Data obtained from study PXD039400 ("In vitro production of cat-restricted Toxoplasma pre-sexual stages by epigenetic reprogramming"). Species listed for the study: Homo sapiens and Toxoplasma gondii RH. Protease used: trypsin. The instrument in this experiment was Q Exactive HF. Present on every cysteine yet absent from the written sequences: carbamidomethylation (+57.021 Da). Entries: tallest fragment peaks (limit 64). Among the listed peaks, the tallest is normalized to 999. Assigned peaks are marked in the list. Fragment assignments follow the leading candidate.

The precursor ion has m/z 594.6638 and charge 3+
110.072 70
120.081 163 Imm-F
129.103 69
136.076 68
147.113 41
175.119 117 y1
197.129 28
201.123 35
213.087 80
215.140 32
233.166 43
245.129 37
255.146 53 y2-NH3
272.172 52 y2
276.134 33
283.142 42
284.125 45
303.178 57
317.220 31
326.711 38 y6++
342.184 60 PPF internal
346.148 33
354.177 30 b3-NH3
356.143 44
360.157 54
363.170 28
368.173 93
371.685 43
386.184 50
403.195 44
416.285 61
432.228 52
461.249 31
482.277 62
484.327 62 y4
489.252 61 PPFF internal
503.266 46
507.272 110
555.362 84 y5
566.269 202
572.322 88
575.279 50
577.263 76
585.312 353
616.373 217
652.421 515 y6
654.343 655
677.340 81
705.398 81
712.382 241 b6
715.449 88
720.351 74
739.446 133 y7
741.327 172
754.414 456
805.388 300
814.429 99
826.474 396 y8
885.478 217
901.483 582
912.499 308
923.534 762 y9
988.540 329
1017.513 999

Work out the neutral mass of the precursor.
The neutral mass is 1780.970 Da, from (m/z − 1.00728) × 3.

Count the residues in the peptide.
Its length is 16 residues.

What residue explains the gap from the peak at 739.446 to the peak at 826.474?
Gap 87.028: serine (S), residue mass 87.032.

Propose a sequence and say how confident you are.
NQKPPFFPSSPAVLPR (0.99)

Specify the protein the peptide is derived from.
Non-specific serine/threonine protein kinase (BN1205_015350, B9Q562, Toxoplasma gondii), residues 570 to 585.